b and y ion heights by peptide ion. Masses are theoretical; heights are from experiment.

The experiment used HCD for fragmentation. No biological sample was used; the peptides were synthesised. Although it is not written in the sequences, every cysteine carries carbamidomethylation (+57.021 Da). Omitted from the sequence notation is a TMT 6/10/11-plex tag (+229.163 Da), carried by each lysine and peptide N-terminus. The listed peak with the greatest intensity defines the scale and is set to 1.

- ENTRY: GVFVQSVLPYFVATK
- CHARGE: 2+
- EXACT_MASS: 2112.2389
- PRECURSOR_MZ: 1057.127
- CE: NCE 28
m/z  Intensity  Annotation
376.276  0.18  y1
386.260  0.18  b2
477.323  0.20  y2
533.328  0.25  b3
548.361  0.32  y3
632.397  0.38  b4
647.429  0.13  y4
760.456  0.26  b5
794.497  0.07  y5
847.488  0.19  b6
946.556  0.50  b7
957.561  0.04  y6
1054.613  1.00  y7
1059.640  0.95  b8
1167.698  0.42  y8
1266.766  0.10  y9
1319.756  0.08  b10
1353.798  0.23  y10
1481.857  0.21  y11
1565.893  0.05  b12
1580.925  0.06  y12
1727.993  0.05  y13

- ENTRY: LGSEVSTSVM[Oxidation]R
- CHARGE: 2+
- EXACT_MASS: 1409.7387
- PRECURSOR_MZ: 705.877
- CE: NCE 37
m/z  Intensity  Annotation
175.119  1.00  y1
322.154  0.03  y2
343.254  0.79  b1
400.276  0.25  b2
421.223  0.02  y3
609.302  0.03  y5
616.350  0.90  b4
696.334  0.03  y6
715.419  0.70  b5
795.403  0.06  y7
802.451  0.39  b6
903.498  0.31  b7
924.445  0.02  y8
990.531  0.60  b8
1068.499  0.09  y10
1089.599  0.26  b9
1236.634  0.06  b10

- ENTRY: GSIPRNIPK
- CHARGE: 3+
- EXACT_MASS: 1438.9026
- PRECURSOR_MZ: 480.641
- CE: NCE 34
m/z  Intensity  Annotation
237.168  0.15  y2++
287.192  0.01  b1
370.734  0.27  b5++
374.224  0.06  b2
376.276  0.12  y1
427.756  0.14  b6++
473.328  1.00  y2
477.308  0.09  y6++
484.298  0.08  b7++
487.308  0.37  b3
532.824  0.03  b8++
533.850  0.03  y7++
577.366  0.03  y8++
586.413  0.06  y3
700.456  0.08  y4

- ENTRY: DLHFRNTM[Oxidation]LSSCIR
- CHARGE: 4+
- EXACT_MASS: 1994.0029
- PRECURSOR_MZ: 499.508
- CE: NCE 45
m/z  Intensity  Annotation
175.119  0.41  y1
288.203  0.13  y2
298.174  0.17  b3++
300.175  0.04  b5+++
338.189  0.09  b6+++
345.197  1.00  b1
371.708  0.03  b4++
371.872  0.06  b7+++
448.234  0.17  y3
449.758  0.15  b5++
458.281  0.49  b2
506.780  0.26  b6++
535.266  0.47  y4
557.304  0.18  b7++
595.340  0.21  b3
622.298  0.45  y5
630.821  0.03  b8++
735.382  0.12  y6
742.409  0.06  b4
1012.553  0.01  b6

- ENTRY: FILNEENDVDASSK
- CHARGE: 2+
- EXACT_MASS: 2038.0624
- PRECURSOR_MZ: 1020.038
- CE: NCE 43
m/z  Intensity  Annotation
376.276  0.18  y1
377.239  1.00  b1
463.308  0.18  y2
490.323  0.49  b2
550.340  0.14  y3
603.407  0.19  b3
621.377  0.30  y4
717.450  0.15  b4
736.404  0.10  y5
835.472  0.08  y6
846.492  0.08  b5
950.499  0.03  y7
975.535  0.04  b6
1064.542  0.03  y8
1089.578  0.02  b7
1193.585  0.02  y9
1204.605  0.06  b8
1418.700  0.03  b10

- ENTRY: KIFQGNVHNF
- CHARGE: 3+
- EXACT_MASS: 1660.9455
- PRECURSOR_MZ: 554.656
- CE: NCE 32
m/z  Intensity  Annotation
166.086  0.04  y1
280.129  0.06  y2
294.218  0.01  b1++
350.760  0.02  b2++
417.188  0.07  y3
424.294  0.04  b3++
488.323  0.06  b4++
516.834  0.08  b5++
573.855  1.00  b6++
587.428  0.01  b1
623.390  0.84  b7++
691.919  0.11  b8++
1146.703  0.04  b6
1245.772  0.04  b7

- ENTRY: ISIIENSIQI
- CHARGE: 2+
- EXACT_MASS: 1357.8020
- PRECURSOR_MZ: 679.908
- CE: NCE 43
m/z  Intensity  Annotation
132.102  0.09  y1
260.160  0.09  y2
343.254  0.36  b1
430.286  0.62  b2
543.370  1.00  b3
656.454  0.67  b4
785.497  0.57  b5
899.540  0.28  b6
986.572  0.11  b7

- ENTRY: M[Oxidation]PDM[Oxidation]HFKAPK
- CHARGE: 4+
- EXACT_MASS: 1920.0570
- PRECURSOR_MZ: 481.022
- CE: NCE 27
m/z  Intensity  Annotation
237.168  0.02  y2++
376.276  0.03  y1
377.206  0.04  b1
395.922  0.15  y6+++
437.193  0.14  b5++
444.934  1.00  y7+++
451.315  0.56  y4++
459.907  0.13  b7+++
473.328  0.41  y2
474.258  0.02  b2
483.586  0.32  b8+++
510.728  0.07  b6++
515.627  0.03  y9+++
524.850  0.59  y5++
544.366  0.09  y3
589.285  0.39  b3
593.379  0.16  y6++
666.897  0.01  y7++
736.321  0.04  b4

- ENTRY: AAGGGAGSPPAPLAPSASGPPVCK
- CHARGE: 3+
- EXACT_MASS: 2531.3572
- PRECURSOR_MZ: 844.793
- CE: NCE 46
m/z  Intensity  Annotation
301.207  0.43  b1
366.717  0.09  y4++
372.244  0.28  b2
376.276  0.47  y1
415.244  0.19  y5++
429.266  0.18  b3
486.287  0.19  b4
536.306  0.77  y2
543.309  0.73  b5
614.346  0.54  b6
635.375  0.20  y3
671.367  0.77  b7
732.428  0.50  y4
758.399  1.00  b8
829.480  0.42  y5
855.452  0.04  b9
886.502  0.19  y6
973.534  0.11  y7
995.535  0.10  y19++
1023.542  0.09  b11
1044.571  0.03  y8
1131.603  0.03  y9
1228.656  0.08  y10